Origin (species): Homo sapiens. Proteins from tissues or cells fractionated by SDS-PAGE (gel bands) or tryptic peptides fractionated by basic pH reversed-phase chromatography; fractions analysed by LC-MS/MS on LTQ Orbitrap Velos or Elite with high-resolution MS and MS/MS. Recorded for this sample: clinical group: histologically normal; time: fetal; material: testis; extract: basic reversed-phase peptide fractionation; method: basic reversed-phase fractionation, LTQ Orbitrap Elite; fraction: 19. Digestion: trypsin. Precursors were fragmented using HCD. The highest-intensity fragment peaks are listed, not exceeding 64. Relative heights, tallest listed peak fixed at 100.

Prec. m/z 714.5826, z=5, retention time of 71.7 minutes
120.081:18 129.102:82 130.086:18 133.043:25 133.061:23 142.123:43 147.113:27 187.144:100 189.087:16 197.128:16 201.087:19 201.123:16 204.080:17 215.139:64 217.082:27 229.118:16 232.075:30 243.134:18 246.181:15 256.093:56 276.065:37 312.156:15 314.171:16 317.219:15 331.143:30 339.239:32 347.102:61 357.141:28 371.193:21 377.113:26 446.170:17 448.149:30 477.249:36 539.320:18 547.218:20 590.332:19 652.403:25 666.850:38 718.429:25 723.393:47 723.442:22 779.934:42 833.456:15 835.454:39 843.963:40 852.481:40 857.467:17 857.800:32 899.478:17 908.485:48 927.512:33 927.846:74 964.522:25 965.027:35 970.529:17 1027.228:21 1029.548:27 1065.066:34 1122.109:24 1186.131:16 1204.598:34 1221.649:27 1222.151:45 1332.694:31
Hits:
- ITDC[+57.0215]AVEPLKAELAELEQLIKDQQDKIC[+57.0215]AVK: 99%
Chemical formula: C154H262N40O52S2 | Theoretical neutral mass: 3567.8528 Da | Matched intensity: 85% | Protein: TRAF3-interacting protein 1 (TRAF3IP1, Q8TDR0) | Protein's organism: Homo sapiens | Order taken from the database: I1-T2, D3-C4, A5-V6, P8-L9, E12-L13, D22-Q24
Fragment assignments: 187.144 (a2), 129.102 (y1-H2O), 927.846 (y24^3 M+1), 215.139 (b2), 347.102 (int. DC[+57.0215]A), 908.485 (y15^2), 723.393 (y12^2), 1222.151 (y21^2 M+1), 779.934 (y13^2), 843.963 (y14^2), 835.454 (y14-NH3^2), 666.850 (y11^2), 276.065 (int. DC[+57.0215]), 477.249 (y4), 965.027 (y16^2), 1065.066 (y18^2), 1204.598 (y10), 927.512 (y24^3), 857.800 (y22^3 M+1), 339.239 (int. PLK), 1332.694 (y11), 448.149 (int. TDC[+57.0215]A), 331.143 (int. C[+57.0215]AV), 232.075 (int. C[+57.0215]A), 1029.548 (y17^2), 147.113 (y1), 1221.649 (y21^2), 217.082 (int. TD), 377.113 (int. TDC[+57.0215]), 652.403 (int. PLKAEL), 718.429 (y6), 133.043 (immonium C(cam)), 1027.228 (y27^3), 371.193 (int. LEQ), 590.332 (y5), 201.087 (int. AE), 539.320 (int. PLKAE), 130.086 (y1-NH3), 243.134 (int. EL), 857.467 (y22^3), 899.478 (y15-H2O^2), 204.080 (int. C[+57.0215]A-CO), 446.170 (int. DC[+57.0215]AV), 970.529 (y25^3), 189.087 (int. TD-CO), 229.118 (int. VE), 201.123 (int. VE-CO), 1186.131 (y20^2), 197.128 (b2-H2O), 314.171 (int. AEL), 833.456 (y7), 312.156 (b3-H2O), 317.219 (y3), 246.181 (y2)